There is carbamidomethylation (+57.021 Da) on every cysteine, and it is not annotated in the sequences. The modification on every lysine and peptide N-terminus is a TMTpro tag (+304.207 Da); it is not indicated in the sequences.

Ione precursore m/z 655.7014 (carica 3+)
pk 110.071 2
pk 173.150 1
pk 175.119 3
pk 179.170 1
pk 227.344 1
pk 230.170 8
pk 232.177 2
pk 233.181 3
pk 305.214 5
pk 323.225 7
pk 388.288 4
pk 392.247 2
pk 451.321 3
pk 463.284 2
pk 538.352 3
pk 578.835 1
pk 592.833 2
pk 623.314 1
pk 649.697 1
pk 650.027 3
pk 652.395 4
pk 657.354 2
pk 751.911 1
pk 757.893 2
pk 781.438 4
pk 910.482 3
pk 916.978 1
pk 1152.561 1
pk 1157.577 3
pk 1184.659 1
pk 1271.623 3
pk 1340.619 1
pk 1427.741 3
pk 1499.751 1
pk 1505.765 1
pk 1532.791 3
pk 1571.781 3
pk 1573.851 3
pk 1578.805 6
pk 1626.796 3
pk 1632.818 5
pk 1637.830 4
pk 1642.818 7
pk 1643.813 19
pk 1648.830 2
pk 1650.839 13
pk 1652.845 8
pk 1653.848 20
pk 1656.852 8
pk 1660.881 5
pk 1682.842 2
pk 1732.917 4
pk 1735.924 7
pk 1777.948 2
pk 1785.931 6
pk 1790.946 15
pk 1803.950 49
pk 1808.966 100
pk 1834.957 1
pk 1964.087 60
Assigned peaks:
451.321  y1
538.352  y2
652.395  y3
781.438  y4
910.482  y5
751.911  y7++
1573.851  y8
392.247  b1
463.284  b2
623.314  b3
1184.659  b5
592.833  b5++
657.354  b6++
1427.741  b7
757.893  b8++
649.697  precursor-H2O+++
650.027  precursor-NH3+++
305.214  tag ion
Suggested sequence: SACKEENSK 90%
Modified residues: only the fixed ones; Formula: C64[13C]21H144N16[15N]6O27S; Theoretical neutral mass: 1964.0819 Da; Matched intensity: 11%; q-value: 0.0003; Measured neutral mass: 1964.082 Da

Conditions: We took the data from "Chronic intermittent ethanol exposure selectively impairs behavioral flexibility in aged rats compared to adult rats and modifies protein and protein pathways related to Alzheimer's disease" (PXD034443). The sample material stems from Rattus norvegicus. Experimental condition: material: hippocampus; time: young adult (8 weeks old at start); tmt mix: ethanol gavage and water gavage rats; fraction: 4. Digestion: trypsin. Tandem mass spectra were obtained on Q Exactive HF.